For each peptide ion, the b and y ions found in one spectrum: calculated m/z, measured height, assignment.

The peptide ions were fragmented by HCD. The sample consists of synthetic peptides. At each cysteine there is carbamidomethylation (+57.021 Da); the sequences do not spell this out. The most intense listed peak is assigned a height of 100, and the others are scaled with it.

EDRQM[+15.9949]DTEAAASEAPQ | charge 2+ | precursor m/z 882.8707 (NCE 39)
147.08;31 [y1]
244.13;100 [y2]
315.17;6 [y3]
401.18;3 [b3]
511.20;3 [b8^2]
546.72;4 [b9^2]
676.27;1 [b5]
791.30;4 [b6]
892.35;2 [b7]
1021.39;5 [b8]
1092.43;4 [b9]
1163.46;2 [b10]
1234.50;1 [b11]
1450.58;3 [b13]

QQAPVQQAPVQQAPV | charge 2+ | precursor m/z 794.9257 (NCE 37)
215.14;100 [y2]
257.12;21 [b2]
286.18;7 [y3]
328.16;18 [b3]
524.28;35 [b5]
652.34;7 [b6]
780.40;5 [b7]
851.44;8 [b8]
1047.56;2 [b10]

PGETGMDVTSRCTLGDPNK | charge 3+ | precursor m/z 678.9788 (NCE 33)
147.11;16 [y1]
155.08;28 [b2]
261.16;13 [y2]
284.12;29 [b3]
358.21;100 [y3]
385.17;10 [b4]
442.19;2 [b5]
530.26;6 [y5]
566.26;3 [b11^2]
573.23;2 [b6]
624.80;3 [y11^2]
643.34;3 [y6]
674.34;10 [y12^2]
688.26;8 [b7]
731.85;5 [y13^2]
797.37;6 [y14^2]
825.88;15 [y15^2]
839.36;29 [b16^2]
876.41;25 [y16^2]
940.93;11 [y17^2]
969.44;39 [y18^2]
1248.60;2 [y11]

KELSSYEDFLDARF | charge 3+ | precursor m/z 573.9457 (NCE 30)
166.09;6 [y1]
258.14;2 [b2]
311.17;7 [y5^2]
322.19;4 [y2]
371.23;9 [b3]
384.71;4 [y6^2]
393.22;53 [y3]
419.20;2 [b7^2]
458.26;4 [b4]
476.72;4 [b8^2]
508.25;100 [y4]
545.29;15 [b5]
550.25;1 [b9^2]
621.34;54 [y5]
708.36;20 [b6]
768.40;16 [y6]
777.88;2 [b13^2]
837.40;9 [b7]
883.43;19 [y7]
952.43;37 [b8]
1012.47;3 [y8]
1099.49;15 [b9]

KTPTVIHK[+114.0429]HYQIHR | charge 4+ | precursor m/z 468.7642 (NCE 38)
175.12;96 [y1]
230.15;9 [b2]
312.18;41 [y2]
358.70;9 [y5^2]
411.55;9 [y8^3]
425.26;39 [y3]
427.23;19 [y6^2]
548.29;52 [y7^2]
553.32;56 [y4]
616.82;83 [y8^2]
673.37;35 [y9^2]
716.38;85 [y5]
722.90;26 [y10^2]
773.42;54 [y11^2]
853.44;100 [y6]
1095.58;41 [y7]
1232.64;15 [y8]

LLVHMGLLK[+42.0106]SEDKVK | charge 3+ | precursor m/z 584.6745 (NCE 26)
147.11;13 [y1]
227.18;25 [b2]
326.24;3 [b3]
353.19;9 [y6^2]
374.28;7 [y3]
438.25;14 [y7^2]
463.30;3 [b4]
489.30;3 [y4]
494.79;13 [y8^2]
579.84;5 [y10^2]
594.34;5 [b5]
618.35;5 [y5]
645.36;25 [y11^2]
651.36;8 [b6]
705.38;44 [y6]
713.89;59 [y12^2]
753.92;3 [b13^2]
763.42;100 [y13^2]
803.46;11 [b14^2]
819.97;18 [y14^2]
875.48;12 [y7]
877.53;17 [b8]
1047.64;3 [b9]

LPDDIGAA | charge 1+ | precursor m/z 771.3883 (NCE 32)
211.14;7 [b2]
218.11;3 [y3]
326.17;10 [b3]
441.20;100 [b4]
554.28;18 [b5]
611.30;7 [b6]
658.30;14 [y7]
682.34;7 [b7]

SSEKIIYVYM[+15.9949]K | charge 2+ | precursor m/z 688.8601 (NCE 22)
147.11;22 [y1]
175.07;7 [b2]
294.15;39 [y2]
304.11;10 [b3]
432.21;37 [b4]
457.21;65 [y3]
537.31;28 [y8^2]
542.29;6 [b9^2]
545.29;88 [b5]
556.28;30 [y4]
601.83;27 [y9^2]
615.81;6 [b10^2]
645.34;9 [y10^2]
658.38;70 [b6]
719.34;77 [y5]
821.44;20 [b7]
832.43;100 [y6]
920.51;58 [b8]
945.51;82 [y7]
1073.61;17 [y8]
1083.57;23 [b9]
1202.65;7 [y9]
1230.61;19 [b10]

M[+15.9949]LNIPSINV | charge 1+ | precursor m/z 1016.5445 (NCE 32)
232.13;9 [y2]
261.13;63 [b2]
345.21;8 [y3]
375.17;66 [b3]
432.25;2 [y4]
488.25;39 [b4]
529.30;100 [y5]
585.31;2 [b5]
642.38;8 [y6]
672.34;5 [b6]
785.42;3 [b7]

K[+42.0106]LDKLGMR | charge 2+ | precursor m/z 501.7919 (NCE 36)
175.12;50 [y1]
284.20;29 [b2]
302.68;4 [y5^2]
363.18;20 [y3]
399.22;23 [b3]
476.26;31 [y4]
604.36;54 [y5]
719.39;100 [y6]
832.47;55 [y7]

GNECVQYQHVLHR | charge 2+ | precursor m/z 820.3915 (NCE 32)
172.07;26 [b2]
175.12;50 [y1]
301.11;35 [b3]
312.18;46 [y2]
425.26;69 [y3]
461.14;17 [b4]
476.76;4 [y7^2]
524.33;30 [y4]
540.79;7 [y8^2]
560.21;10 [b5]
590.32;11 [y9^2]
661.39;63 [y5]
670.34;30 [y10^2]
688.27;6 [b6]
734.86;17 [y11^2]
789.45;50 [y6]
791.88;3 [y12^2]
851.34;5 [b7]
952.51;83 [y7]
979.39;5 [b8]
1080.57;100 [y8]
1116.45;14 [b9]
1179.64;36 [y9]
1215.52;19 [b10]
1328.61;11 [b11]
1339.67;21 [y10]
1465.66;9 [b12]
1468.71;5 [y11]

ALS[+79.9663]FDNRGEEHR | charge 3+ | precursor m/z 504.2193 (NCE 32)
175.12;30 [y1]
185.13;23 [b2]
312.18;37 [y2]
352.13;6 [b3]
392.20;4 [y6^2]
441.22;11 [y3]
449.22;100 [y7^2]
506.73;46 [y8^2]
570.26;2 [y4]
580.27;57 [y9^2]
627.28;10 [y5]
663.76;30 [y10^2]

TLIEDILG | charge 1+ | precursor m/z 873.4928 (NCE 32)
189.12;5 [y2]
215.14;91 [b2]
328.22;41 [b3]
457.27;18 [b4]
572.29;100 [b5]
685.38;21 [b6]